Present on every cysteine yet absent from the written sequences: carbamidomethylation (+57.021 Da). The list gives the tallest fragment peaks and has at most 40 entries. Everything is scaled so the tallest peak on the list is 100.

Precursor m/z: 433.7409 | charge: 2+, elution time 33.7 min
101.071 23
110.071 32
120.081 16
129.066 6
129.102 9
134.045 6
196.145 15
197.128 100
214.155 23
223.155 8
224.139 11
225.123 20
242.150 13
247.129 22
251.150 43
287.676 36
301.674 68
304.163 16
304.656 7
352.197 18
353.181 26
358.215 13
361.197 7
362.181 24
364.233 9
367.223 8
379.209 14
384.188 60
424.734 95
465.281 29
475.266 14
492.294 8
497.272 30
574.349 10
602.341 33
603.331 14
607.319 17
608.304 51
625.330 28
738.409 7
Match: QLQIHLD
Confidence in the match: almost certain
Molecular formula: C38H63N11O12; Precursor mass error: +1.7 ppm; Explained intensity: 75%; Bonds covered: 6 of 6; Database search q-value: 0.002; Specificity: one end was not made by the enzyme
What each peak is: 101.071 a1; 110.071 imm H; 134.045 y1; 214.155 a2; 223.155 int(IH-28); 224.139 b2-18; 225.123 b2-17; 242.150 b2; 247.129 y2; 251.150 int(IH); 301.674 b5-18(2+); 304.163 y5-18(2+); 304.656 y5-17(2+); 352.197 b3-18; 353.181 b3-17; 358.215 b6-18(2+); 361.197 y6-17(2+); 364.233 int(IHL); 367.223 b6(2+); 379.209 int(QIH); 384.188 y3; 424.734 precursor-18(2+); 465.281 b4-18; 492.294 int(LQIH); 497.272 y4; 602.341 b5-18; 607.319 y5-18; 608.304 y5-17; 625.330 y5; 738.409 y6

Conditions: Recorded for this sample: run type: standard; material: synthetic tryptic peptide pool. Spectra were recorded on Orbitrap Fusion ETD using HCD fragmentation. No biological sample was used; the peptides were synthesised.